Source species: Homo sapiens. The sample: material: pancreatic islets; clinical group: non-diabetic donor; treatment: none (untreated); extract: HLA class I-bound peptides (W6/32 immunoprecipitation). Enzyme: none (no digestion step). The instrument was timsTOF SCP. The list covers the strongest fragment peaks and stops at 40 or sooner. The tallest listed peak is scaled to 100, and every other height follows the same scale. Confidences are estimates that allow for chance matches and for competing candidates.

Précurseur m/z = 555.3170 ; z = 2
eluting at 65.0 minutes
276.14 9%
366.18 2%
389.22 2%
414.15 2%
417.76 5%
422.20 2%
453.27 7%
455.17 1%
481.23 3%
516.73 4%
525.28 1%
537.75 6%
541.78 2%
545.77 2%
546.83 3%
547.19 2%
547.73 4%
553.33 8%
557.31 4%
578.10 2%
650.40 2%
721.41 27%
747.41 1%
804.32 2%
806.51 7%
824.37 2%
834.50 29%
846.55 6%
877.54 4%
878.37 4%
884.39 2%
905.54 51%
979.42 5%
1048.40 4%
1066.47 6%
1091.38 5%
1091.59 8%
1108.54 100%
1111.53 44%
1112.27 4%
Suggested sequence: RPWLPALAW
Match confidence: 0.99
Chemical formula: C56H80N14O10
Calculated mass: 1108.6182 Da
Precursor error: +1.1 ppm
Share of listed intensity explained: 41%
Bond coverage: 5 of 8
From protein: KICSTOR complex protein SZT2 (SZT2, Q5T011)
Order taken from the database: R1-L4
Peak assignments: 905.54 -> b8; 834.50 -> b7; 721.41 -> b6; 276.14 -> y2; 553.33 -> b4; 806.51 -> a7; 453.27 -> b8++; 417.76 -> b7++; 557.31 -> y5; 877.54 -> a8; 650.40 -> b5; 389.22 -> y3